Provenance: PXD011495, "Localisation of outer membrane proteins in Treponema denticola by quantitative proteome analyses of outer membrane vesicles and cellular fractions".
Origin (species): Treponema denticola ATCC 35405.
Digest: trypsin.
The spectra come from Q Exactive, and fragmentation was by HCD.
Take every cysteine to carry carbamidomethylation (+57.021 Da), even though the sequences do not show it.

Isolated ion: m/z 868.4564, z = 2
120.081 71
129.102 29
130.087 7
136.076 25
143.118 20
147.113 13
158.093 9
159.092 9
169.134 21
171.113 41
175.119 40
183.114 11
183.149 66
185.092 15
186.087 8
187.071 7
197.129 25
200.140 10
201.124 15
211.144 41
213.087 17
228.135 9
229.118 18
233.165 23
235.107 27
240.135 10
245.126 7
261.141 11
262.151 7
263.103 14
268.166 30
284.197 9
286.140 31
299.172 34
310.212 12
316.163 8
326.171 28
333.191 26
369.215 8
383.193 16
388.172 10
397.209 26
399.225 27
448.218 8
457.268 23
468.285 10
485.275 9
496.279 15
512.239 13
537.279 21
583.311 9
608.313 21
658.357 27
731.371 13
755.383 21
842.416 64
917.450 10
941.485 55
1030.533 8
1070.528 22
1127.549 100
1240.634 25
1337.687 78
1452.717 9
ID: IGIDPLGEVSFAGFASR - 0.99
PTMs: none; Chemical formula: C79H122N20O24; Calculated monoisotopic mass: 1734.8941 Da; Mass error: +2.4 ppm; Backbone bonds with an ion: 14 of 16; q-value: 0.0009; Protein: Signal peptide peptidase SppA (sppA, Q73QY7); Residues: 166-182; Precursor neutral mass: 1734.898 Da; Residues the ladder does not order: I1-G2, G13-F14
Interpreted peaks: 1127.55 -> y11, 1337.69 -> y13, 120.08 -> Imm-F, 183.15 -> int PL-CO, 842.42 -> y8, 941.49 -> y9, 211.14 -> int PL, 171.11 -> b2, 175.12 -> y1, 286.14 -> int GID, 268.17 -> int PLG, 326.17 -> int IDP, 235.11 -> int SF, 399.23 -> b4, 333.19 -> y3, 397.21 -> int PLGE, 1240.63 -> y12, 1070.53 -> y10, 537.28 -> y5, 755.38 -> y7, 608.31 -> y6, 143.12 -> a2, 229.12 -> int ID, 213.09 -> int DP, 383.19 -> int GIDP, 496.28 -> b5, 185.09 -> int DP-CO, 201.12 -> int ID-CO, 468.29 -> a5, 158.09 -> y1-NH3, 583.31 -> int PLGEVS, 1452.72 -> y14, 284.20 -> b3, 316.16 -> y3-NH3, 262.15 -> y2, 245.13 -> y2-NH3, 187.07 -> int GE